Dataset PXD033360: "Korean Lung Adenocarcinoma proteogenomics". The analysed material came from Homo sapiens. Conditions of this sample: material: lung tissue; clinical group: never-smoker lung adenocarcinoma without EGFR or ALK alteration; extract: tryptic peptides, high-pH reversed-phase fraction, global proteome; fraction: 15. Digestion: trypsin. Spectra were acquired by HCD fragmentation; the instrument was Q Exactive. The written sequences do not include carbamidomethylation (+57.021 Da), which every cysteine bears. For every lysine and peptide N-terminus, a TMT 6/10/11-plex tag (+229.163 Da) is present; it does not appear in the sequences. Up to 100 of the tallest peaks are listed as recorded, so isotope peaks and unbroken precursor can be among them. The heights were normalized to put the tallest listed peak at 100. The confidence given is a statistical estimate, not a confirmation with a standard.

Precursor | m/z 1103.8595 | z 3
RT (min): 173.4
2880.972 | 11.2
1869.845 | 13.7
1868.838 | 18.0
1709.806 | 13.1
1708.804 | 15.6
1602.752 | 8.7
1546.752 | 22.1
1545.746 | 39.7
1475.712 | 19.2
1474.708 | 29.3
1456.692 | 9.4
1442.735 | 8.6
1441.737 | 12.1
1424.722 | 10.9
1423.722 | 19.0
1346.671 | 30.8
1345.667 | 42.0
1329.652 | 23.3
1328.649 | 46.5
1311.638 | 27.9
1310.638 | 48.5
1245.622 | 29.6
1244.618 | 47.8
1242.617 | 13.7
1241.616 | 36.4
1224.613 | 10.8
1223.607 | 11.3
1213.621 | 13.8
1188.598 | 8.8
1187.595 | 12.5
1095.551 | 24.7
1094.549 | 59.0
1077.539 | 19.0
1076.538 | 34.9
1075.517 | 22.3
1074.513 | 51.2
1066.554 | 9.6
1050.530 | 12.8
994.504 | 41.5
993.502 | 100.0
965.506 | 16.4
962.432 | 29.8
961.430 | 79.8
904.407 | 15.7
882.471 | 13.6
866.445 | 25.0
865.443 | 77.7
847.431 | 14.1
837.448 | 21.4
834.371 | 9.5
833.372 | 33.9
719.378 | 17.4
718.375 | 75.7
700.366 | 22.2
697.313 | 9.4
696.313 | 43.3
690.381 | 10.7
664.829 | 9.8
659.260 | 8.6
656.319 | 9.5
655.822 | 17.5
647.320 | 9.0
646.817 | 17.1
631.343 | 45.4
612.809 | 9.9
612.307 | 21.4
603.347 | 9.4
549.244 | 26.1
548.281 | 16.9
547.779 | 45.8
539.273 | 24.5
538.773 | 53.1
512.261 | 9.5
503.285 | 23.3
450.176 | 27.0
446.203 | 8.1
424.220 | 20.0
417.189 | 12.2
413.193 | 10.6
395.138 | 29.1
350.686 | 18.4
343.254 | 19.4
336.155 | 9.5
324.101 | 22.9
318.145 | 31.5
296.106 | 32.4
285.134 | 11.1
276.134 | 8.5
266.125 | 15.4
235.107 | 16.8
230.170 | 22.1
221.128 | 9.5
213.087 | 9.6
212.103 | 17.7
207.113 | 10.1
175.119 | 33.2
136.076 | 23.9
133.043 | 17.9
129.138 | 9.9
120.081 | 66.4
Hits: {"LCQSFQTFSICYAETGLLGAHFVCDR": "99%"}
PTMs: only the fixed ones; Chemical formula: C143[13C]4H222N37[15N]O43S3; Calculated monoisotopic mass: 3308.5620 Da; Error: -1.6 ppm; Order not fixed by the main ion series: C24-D25
Peaks accounted for:
  120.08 imm. F
  129.14 tag reporter
  133.04 imm. C(cam)
  136.08 imm. Y
  175.12 y1+
  207.11 internal SF-CO
  230.17 intact tag
  235.11 internal SF
  266.13 internal GAH
  276.13 internal FQ
  285.13 internal HF
  296.11 internal CY-CO
  318.15 internal TFS-H2O
  324.10 internal CY
  336.16 internal TFS
  343.25 b1+
  395.14 internal CYA
  413.19 internal GAHF
  417.19 y6++
  450.18 y3+
  503.29 b2+
  549.24 y4+
  603.35 a3+
  631.34 b3+
  664.83 y12-NH3++
  690.38 a4+
  696.31 y5+
  697.31 y5+ iso1
  700.37 b4-H2O+
  718.38 b4+
  719.38 b4+ iso1
  833.37 y6+
  834.37 y6+ iso1
  837.45 a5+
  847.43 b5-H2O+
  865.44 b5+
  866.45 b5+ iso1
  904.41 y7+
  961.43 y8+
  962.43 y8+ iso1
  965.51 a6+
  993.50 b6+
  994.50 b6+ iso1
  1066.55 a7+
  1074.51 y9+
  1075.52 y9+ iso1
  1076.54 b7-H2O+
  1077.54 b7-H2O+ iso1
  1094.55 b7+
  1095.55 b7+ iso1
  1187.60 y10+
  1188.60 y10+ iso1
  1213.62 a8+
  1223.61 b8-H2O+
  1224.61 b8-H2O+ iso1
  1241.62 b8+
  1242.62 b8+ iso1
  1244.62 y11+
  1245.62 y11+ iso1
  1310.64 b9-H2O+
  1311.64 b9-H2O+ iso1
  1328.65 b9+
  1329.65 b9+ iso1
  1345.67 y12+
  1346.67 y12+ iso1
  1423.72 b10-H2O+
  1424.72 b10-H2O+ iso1
  1441.74 b10+
  1442.74 b10+ iso1
  1456.69 y13-H2O+
  1474.71 y13+
  1475.71 y13+ iso1
  1545.75 y14+
  1546.75 y14+ iso1
  1708.80 y15+
  1709.81 y15+ iso1
  1868.84 y16+
  1869.85 y16+ iso1